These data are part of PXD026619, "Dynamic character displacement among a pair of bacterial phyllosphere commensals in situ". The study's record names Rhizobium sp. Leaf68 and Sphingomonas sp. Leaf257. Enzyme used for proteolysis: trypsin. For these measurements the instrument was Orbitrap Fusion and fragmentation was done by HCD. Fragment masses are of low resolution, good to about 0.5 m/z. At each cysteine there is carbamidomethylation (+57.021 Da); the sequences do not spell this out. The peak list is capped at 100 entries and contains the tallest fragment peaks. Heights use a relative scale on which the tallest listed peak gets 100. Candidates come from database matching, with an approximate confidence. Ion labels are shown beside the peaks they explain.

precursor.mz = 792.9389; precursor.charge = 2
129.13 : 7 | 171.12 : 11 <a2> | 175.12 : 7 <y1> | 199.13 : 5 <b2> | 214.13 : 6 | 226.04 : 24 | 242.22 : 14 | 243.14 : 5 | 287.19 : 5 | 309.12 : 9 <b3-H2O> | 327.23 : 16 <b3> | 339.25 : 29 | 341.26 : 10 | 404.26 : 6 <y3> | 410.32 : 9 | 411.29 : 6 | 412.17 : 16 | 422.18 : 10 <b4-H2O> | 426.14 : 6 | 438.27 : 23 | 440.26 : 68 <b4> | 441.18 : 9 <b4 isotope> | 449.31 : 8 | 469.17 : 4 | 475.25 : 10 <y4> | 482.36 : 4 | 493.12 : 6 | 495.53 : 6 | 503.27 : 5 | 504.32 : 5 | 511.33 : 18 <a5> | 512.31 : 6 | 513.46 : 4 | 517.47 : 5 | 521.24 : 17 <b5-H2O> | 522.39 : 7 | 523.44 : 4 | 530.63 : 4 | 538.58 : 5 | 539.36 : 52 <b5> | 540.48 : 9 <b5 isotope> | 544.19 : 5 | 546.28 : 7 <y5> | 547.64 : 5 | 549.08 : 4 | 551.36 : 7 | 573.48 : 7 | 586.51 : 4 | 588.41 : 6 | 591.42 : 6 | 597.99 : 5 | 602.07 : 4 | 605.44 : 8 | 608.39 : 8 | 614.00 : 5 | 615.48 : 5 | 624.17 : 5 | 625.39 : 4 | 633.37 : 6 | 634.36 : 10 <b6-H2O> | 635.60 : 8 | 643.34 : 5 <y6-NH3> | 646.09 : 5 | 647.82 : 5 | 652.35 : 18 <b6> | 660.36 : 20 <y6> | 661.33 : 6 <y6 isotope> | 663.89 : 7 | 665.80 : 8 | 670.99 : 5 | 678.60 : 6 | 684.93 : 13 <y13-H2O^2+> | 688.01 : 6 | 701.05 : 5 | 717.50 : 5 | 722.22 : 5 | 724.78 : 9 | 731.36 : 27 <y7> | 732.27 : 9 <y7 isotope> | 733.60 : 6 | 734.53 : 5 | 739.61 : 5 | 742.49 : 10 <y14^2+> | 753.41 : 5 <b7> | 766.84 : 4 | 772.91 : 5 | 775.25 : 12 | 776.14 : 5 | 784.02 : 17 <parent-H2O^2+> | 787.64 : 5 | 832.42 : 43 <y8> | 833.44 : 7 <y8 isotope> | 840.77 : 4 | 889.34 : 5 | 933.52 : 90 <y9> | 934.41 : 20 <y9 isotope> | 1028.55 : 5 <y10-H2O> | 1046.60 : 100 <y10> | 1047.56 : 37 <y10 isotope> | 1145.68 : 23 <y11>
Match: TPQLVLTTANAATQR - 0.99
Modifications: none
Molecular formula: C67H117N21O23
Calculated monoisotopic mass: 1583.8631 Da
Share of listed intensity explained: 61%
Backbone bonds with an ion: 13 of 14